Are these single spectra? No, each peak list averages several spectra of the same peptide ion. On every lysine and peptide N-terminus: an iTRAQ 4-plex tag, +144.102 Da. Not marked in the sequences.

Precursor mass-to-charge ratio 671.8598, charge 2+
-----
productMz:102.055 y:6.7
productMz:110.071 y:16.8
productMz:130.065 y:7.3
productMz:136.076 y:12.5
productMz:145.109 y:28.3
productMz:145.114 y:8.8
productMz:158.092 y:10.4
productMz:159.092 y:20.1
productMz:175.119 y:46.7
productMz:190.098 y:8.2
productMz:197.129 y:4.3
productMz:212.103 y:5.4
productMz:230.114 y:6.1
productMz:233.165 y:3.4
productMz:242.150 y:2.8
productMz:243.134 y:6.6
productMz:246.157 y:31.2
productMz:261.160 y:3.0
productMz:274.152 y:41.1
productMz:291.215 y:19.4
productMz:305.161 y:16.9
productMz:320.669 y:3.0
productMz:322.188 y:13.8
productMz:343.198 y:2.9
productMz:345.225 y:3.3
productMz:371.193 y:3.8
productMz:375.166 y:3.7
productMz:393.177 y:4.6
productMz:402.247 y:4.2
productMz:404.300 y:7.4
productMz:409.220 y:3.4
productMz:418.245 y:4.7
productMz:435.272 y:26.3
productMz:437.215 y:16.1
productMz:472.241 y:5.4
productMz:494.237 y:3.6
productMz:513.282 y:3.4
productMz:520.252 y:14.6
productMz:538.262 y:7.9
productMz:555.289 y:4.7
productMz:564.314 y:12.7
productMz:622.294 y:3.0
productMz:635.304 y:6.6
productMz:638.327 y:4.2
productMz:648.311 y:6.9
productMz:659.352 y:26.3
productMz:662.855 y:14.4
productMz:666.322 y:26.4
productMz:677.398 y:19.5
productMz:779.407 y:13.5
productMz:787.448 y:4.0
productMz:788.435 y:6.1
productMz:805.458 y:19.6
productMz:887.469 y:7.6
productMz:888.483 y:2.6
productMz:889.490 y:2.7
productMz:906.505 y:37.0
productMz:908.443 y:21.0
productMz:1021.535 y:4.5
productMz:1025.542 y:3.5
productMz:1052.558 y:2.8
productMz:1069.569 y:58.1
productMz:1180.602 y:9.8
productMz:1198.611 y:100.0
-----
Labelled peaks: 102.055 immonium E, 136.076 immonium Y, 145.109 tag ion, 158.092 y1-NH3, 175.119 y1, 212.103 internal TQ-H2O, 230.114 internal TQ, 233.165 internal IF-CO, 242.150 internal QL, 243.134 internal LE, 246.157 a1, 261.160 internal IF, 274.152 b1, 305.161 y2-NH3, 322.188 y2, 343.198 internal TQL, 371.193 internal QLE, 375.166 internal YTQ-H2O, 393.177 internal YTQ, 409.220 a2, 418.245 y3-NH3, 435.272 y3, 437.215 b2, 472.241 internal TQLE, 520.252 b3-H2O, 538.262 b3, 564.314 y4, 638.327 a4, 648.311 b4-H2O, 662.855 p-H2O++, 666.322 b4, 677.398 y5, 779.407 b5, 787.448 y6-H2O, 788.435 y6-NH3, 805.458 y6, 906.505 y7, 908.443 b6, 1021.535 b7, 1069.569 y8
Match: EYTQLEIFR
ID confidence: 99%
Also possible: none
Mods: only the fixed ones
Chemical formula: C59[13C]3H95N14[15N]O18
Monoisotopic mass: 1341.7051 Da
Residues the ladder does not order: none

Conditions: The biological source of the sample is Plasmodium falciparum. Fragmentation: HCD.